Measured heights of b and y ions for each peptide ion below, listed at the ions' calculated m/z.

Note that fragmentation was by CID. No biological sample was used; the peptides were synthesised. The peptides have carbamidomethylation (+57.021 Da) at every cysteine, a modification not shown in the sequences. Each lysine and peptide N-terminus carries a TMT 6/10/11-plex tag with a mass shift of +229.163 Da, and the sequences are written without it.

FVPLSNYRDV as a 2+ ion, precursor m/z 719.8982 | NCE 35
333.664: 1 y5++
377.239: 55 b1
389.214: 1 y3
433.722: 3 y7++
476.307: 56 b2
552.278: 4 y4
573.360: 1 b3
603.845: 34 b8++
661.359: 100 b9++
666.321: 4 y5
686.444: 11 b4
753.353: 4 y6
773.476: 4 b5
866.437: 3 y7
887.519: 10 b6
963.489: 99 y8
1050.582: 8 b7
1062.558: 24 y9

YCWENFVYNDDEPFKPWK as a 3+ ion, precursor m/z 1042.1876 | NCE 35
376.276: 26 y1
393.234: 4 b1
508.836: 15 y4++
553.264: 11 b2
562.355: 11 y2
630.897: 70 y6++
659.408: 100 y3
695.418: 66 y7++
739.344: 13 b3
810.445: 13 y9++
867.467: 9 y10++
868.386: 30 b4
948.998: 28 y11++
982.429: 23 b5
998.533: 30 y12++
1016.666: 21 y4
1072.067: 4 y13++
1129.497: 43 b6
1163.734: 6 y5
1193.610: 9 y15++
1228.566: 36 b7
1233.578: 85 b15++
1260.787: 30 y6
1286.649: 6 y16++
1366.665: 9 y17++
1375.144: 8 b17++
1389.829: 6 y7
1391.629: 13 b8
1504.856: 4 y8
1505.672: 9 b9
1620.699: 25 b10
1733.926: 4 y10
1735.726: 43 b11
1864.769: 15 b12
1896.990: 2 y11

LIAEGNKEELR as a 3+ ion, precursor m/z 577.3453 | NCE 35
175.119: 4 y1
288.203: 27 y2
343.254: 10 b1
417.246: 8 y3
452.277: 2 y5++
456.338: 6 b2
527.375: 6 b3
537.809: 25 y7++
546.288: 4 y4
592.874: 6 b7++
602.330: 2 y8++
637.849: 12 y9++
656.418: 13 b4
657.395: 23 b8++
694.391: 12 y10++
713.440: 4 b5
721.916: 100 b9++
778.458: 29 b10++

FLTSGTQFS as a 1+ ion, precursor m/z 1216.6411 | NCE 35
377.239: 26 b1
490.323: 46 b2
591.370: 50 b3
626.278: 1 y6
678.402: 39 b4
727.326: 5 y7
735.424: 34 b5
836.472: 55 b6
840.410: 4 y8
964.530: 100 b7
1111.599: 30 b8

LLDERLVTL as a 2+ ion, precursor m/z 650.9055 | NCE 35
233.150: 1 y2
343.254: 7 b1
428.758: 10 b5++
456.338: 6 b2
485.300: 5 b6++
534.834: 12 b7++
571.365: 100 b3
585.358: 6 b8++
601.403: 7 y5
700.408: 6 b4
730.446: 81 y6
845.473: 4 y7
958.557: 8 y8
1068.661: 1 b7

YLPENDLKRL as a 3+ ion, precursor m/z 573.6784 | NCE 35
323.234: 29 y3++
379.776: 100 y4++
393.234: 14 b1
437.290: 5 y5++
494.311: 52 y6++
506.318: 36 b2
558.832: 7 y7++
603.370: 2 b3
607.359: 29 y8++
663.901: 19 y9++
716.416: 14 b8++
732.413: 33 b4
758.545: 2 y4
846.456: 2 b5
961.483: 36 b6

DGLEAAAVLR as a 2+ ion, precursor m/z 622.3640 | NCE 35
175.119: 3 y1
288.203: 5 y2
345.197: 46 b1
387.271: 3 y3
402.219: 15 b2
458.309: 7 y4
515.303: 31 b3
529.346: 10 y5
600.383: 82 y6
644.345: 69 b4
715.382: 41 b5
729.425: 29 y7
786.419: 47 b6
842.509: 9 y8
857.457: 100 b7
899.531: 87 y9
956.525: 85 b8
1069.609: 37 b9

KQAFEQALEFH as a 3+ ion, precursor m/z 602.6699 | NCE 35
303.145: 13 y2
358.247: 2 b2++
393.766: 3 b3++
432.188: 2 y3
467.300: 2 b4++
531.821: 11 b5++
545.272: 2 y4
587.428: 8 b1
595.850: 8 b6++
631.369: 34 b7++
687.911: 29 b8++
744.367: 3 y6
752.432: 100 b9++
825.966: 80 b10++
1062.635: 1 b5

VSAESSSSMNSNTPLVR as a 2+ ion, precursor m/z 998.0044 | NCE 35
329.239: 28 b1
387.271: 5 y3
416.271: 28 b2
450.749: 2 y8++
484.324: 34 y4
487.308: 30 b3
585.372: 18 y5
603.301: 1 y11++
616.350: 77 b4
690.333: 1 y13++
699.415: 12 y6
703.382: 35 b5
786.447: 31 y7
790.414: 29 b6
833.889: 7 y16++
877.446: 23 b7
900.490: 31 y8
964.478: 83 b8
1031.530: 27 y9
1095.519: 17 b9
1118.562: 27 y10
1205.594: 41 y11
1209.562: 29 b10
1292.626: 48 y12
1296.594: 10 b11
1379.658: 100 y13
1410.637: 20 b12
1508.701: 30 y14
1511.685: 37 b13
1579.738: 33 y15
1666.770: 80 y16
1721.821: 8 b15
1820.890: 39 b16

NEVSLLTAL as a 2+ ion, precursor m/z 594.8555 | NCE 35
304.187: 29 y3
417.271: 14 y4
473.256: 14 b2
572.324: 86 b3
772.440: 29 b5
885.524: 100 b6
986.572: 43 b7

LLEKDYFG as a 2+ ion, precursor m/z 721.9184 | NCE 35
343.254: 8 b1
456.338: 5 b2
471.823: 5 b4++
529.337: 100 b5++
585.381: 9 b3
610.868: 37 b6++
684.402: 33 b7++
858.456: 9 y5
987.498: 7 y6
1100.583: 13 y7

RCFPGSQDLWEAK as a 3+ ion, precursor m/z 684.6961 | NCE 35
273.655: 2 b2++
288.681: 1 y3++
347.189: 2 b3++
376.276: 12 y1
386.271: 1 b1
424.226: 1 b5++
447.313: 28 y2
467.742: 2 b6++
531.771: 5 b7++
546.302: 1 b2
559.806: 3 y7++
576.355: 31 y3
589.285: 100 b8++
631.833: 16 y9++
645.827: 47 b9++
693.370: 7 b3
738.866: 16 b10++
753.893: 1 y11++
762.435: 27 y4
790.423: 3 b4
803.388: 38 b11++
833.908: 1 y12++
838.906: 11 b12++
847.445: 3 b5
875.519: 30 y5
934.477: 1 b6
990.546: 3 y6
1177.562: 2 b8
1290.646: 5 b9

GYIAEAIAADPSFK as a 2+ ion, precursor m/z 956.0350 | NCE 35
376.276: 3 y1
450.255: 5 b2
523.344: 5 y2
563.339: 6 b3
610.376: 2 y3
634.376: 6 b4
639.351: 1 y10++
707.429: 100 y4
731.411: 2 y12++
763.419: 14 b5
812.943: 2 y13++
822.456: 7 y5
834.456: 27 b6
893.493: 8 y6
964.530: 4 y7
1018.577: 13 b8
1077.614: 4 y8
1089.614: 8 b9
1148.651: 7 y9
1204.641: 57 b10
1277.694: 2 y10
1348.731: 3 y11

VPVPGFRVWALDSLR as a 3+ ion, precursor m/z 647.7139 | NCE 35
302.177: 1 y5++
329.239: 18 b1
375.235: 24 y3
490.262: 2 y4
491.805: 5 b7++
525.360: 9 b3
541.340: 1 b8++
558.320: 3 y9++
603.346: 4 y5
631.854: 1 y10++
634.379: 2 b9++
669.898: 4 b10++
674.383: 4 y6
679.434: 2 b5
708.891: 6 y12++
726.440: 6 b11++
783.953: 66 b12++
806.952: 100 y14++
826.502: 2 b6
827.469: 16 b13++
860.462: 7 y7
884.011: 10 b14++
959.531: 4 y8